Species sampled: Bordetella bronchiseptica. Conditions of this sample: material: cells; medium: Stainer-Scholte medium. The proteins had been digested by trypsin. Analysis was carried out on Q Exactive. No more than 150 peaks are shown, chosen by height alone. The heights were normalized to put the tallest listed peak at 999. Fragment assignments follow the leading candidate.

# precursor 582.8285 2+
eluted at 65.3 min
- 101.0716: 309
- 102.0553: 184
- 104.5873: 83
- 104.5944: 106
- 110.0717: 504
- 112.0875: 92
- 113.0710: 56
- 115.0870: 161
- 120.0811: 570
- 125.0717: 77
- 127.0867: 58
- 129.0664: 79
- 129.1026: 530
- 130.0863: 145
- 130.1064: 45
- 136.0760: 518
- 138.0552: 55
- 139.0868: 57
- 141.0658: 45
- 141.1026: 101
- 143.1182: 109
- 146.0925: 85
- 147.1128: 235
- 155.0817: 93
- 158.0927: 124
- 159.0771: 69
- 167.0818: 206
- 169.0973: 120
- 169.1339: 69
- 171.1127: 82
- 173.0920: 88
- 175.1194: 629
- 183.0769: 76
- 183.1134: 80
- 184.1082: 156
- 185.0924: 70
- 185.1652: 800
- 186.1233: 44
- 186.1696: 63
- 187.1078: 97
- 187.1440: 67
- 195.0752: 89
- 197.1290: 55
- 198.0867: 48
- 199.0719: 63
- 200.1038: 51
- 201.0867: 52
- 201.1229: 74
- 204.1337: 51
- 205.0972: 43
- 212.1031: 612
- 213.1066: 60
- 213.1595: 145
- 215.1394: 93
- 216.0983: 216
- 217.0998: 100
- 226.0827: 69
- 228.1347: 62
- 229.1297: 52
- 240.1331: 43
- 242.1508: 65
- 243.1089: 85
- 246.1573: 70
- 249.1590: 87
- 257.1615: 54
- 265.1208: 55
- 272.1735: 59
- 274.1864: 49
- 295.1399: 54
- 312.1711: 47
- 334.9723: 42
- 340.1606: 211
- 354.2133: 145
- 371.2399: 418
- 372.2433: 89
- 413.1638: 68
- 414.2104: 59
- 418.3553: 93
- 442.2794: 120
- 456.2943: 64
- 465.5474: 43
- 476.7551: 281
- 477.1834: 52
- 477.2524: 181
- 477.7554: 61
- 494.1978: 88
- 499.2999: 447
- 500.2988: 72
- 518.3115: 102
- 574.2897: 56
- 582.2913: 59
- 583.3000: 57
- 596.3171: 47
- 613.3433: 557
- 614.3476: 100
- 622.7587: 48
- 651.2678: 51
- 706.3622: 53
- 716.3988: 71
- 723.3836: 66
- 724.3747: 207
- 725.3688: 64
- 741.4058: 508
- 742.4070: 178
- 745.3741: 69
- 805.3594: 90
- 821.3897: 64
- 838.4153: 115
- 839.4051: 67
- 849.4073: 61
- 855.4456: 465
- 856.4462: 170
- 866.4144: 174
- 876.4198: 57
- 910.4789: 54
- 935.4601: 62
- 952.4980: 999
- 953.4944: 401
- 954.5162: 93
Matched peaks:
175.1194 → y(1) +R
274.1864 → y(2) +V
371.2399 → y(3) +P
442.2794 → y(4) +A
499.2999 → y(5) +G
613.3433 → y(6) +N
741.4058 → y(7) +Q
855.4456 → y(8) +N
952.4980 → y(9) +P
476.7551 → y(9)²⁺
213.1595 → b(2) +VL
723.3836 → b(7)
158.0927 → y(1)-NH3
257.1615 → y(2)-NH3
354.2133 → y(3)-NH3
596.3171 → y(6)-NH3
724.3747 → y(7)-NH3
838.4153 → y(8)-NH3
935.4601 → y(9)-NH3
706.3622 → b(7)-NH3
185.1652 → a(2)
129.0664 → internal GA
141.1026 → internal AP-CO
169.0973 → internal AP
169.1339 → internal PV-CO
184.1082 → internal PN-CO
197.1290 → internal PV
212.1031 → internal PN
243.1089 → internal NQ
340.1606 → internal PNQ
101.0716 → immonium Q
112.0875 → immonium R-NH3
186.1696 → a(2)+i
213.1066 → internal PN+i
372.2433 → y(3)+i
477.2524 → y(9)²⁺+i
477.7554 → y(9)²⁺+2i
500.2988 → y(5)+i
614.3476 → y(6)+i
742.4070 → y(7)+i
856.4462 → y(8)+i
953.4944 → y(9)+i
Peptide matches:
* VLPNQNGAPVR (high)
Chemical formula: C50H85N17O15 | Backbone bonds with an ion: 9 of 10 | Organism: Bordetella bronchiseptica | Precursor neutral mass: 1163.642 Da | Order taken from the database: V1-L2